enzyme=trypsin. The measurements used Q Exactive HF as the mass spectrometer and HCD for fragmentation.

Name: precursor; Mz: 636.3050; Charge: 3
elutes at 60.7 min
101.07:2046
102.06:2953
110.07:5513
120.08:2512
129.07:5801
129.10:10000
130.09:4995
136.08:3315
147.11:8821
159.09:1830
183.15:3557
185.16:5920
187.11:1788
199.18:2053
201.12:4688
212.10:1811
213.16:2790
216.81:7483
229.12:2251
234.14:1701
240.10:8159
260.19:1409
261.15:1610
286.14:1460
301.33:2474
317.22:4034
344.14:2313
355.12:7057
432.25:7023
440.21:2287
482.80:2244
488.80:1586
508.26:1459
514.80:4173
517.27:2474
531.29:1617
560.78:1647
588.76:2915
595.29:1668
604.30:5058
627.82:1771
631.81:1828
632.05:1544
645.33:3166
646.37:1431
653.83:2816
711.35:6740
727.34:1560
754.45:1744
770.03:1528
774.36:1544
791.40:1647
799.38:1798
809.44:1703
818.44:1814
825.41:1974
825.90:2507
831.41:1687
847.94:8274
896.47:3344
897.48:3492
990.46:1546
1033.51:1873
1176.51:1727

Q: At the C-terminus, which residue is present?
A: K = lysine.

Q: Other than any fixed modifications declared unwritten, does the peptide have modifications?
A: Yes, it is modified: deamidation on N14.

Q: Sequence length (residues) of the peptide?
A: The peptide has 17 residues.

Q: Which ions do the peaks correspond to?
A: 101.07 [Imm-Q], 102.06 [a1], 110.07 [Imm-H], 129.10 [y1-H2O], 130.09 [y1-NH3], 136.08 [Imm-Y], 147.11 [y1], 187.11 [int(VS)], 201.12 [int(DI-CO)], 229.12 [int(DI)], 240.10 [b2-H2O], 260.19 [y2], 286.14 [int(IN[+0.9840]G)], 317.22 [y3], 344.14 [int(DID)], 355.12 [b3-H2O], 432.25 [y4], 508.26 [y9-H2O(2+)], 517.27 [y9(2+)], 560.78 [y10(2+)], 595.29 [y11-H2O(2+)], 604.30 [y11(2+)], 645.33 [y12-NH3(2+)], 646.37 [y6], 653.83 [y12(2+)], 711.35 [y13(2+)], 809.44 [y7], 825.41 [y15(2+)], 825.90 [y15(2+) 13C], 896.47 [y8], 897.48 [y8 13C]

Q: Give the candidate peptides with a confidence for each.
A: EQDIDVSSHSYTIN[+0.9840]GLK - 0.99